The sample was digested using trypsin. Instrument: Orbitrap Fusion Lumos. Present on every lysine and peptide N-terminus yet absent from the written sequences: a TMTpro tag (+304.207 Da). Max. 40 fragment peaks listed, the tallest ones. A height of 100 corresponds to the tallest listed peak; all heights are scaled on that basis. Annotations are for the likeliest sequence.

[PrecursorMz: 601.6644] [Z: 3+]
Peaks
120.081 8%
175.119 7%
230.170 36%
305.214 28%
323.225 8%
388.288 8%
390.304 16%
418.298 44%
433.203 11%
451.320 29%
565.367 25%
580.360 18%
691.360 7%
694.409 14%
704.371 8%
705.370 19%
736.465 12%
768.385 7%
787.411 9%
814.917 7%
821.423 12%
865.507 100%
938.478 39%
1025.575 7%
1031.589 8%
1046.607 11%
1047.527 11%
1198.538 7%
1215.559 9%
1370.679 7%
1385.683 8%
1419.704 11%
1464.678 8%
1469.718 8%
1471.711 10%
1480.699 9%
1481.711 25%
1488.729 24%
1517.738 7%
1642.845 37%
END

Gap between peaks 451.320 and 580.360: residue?
It works out to 129.040, which fits glutamate (E) (residue mass 129.043).

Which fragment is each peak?
y1 = 451.320; y2 = 580.360; y3 = 736.465; y4 = 865.507; y8 = 1385.683; b1 = 418.298; b2 = 565.367; b3 = 694.409; b5 = 938.478; a1 = 390.304; immonium F = 120.081; cleaved tag = 305.214

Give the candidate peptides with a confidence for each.
1. LFEEDEREK: almost certain, 99%

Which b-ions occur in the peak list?
b1, b2, b3 and b5.

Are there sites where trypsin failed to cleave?
After R7; 1 in total.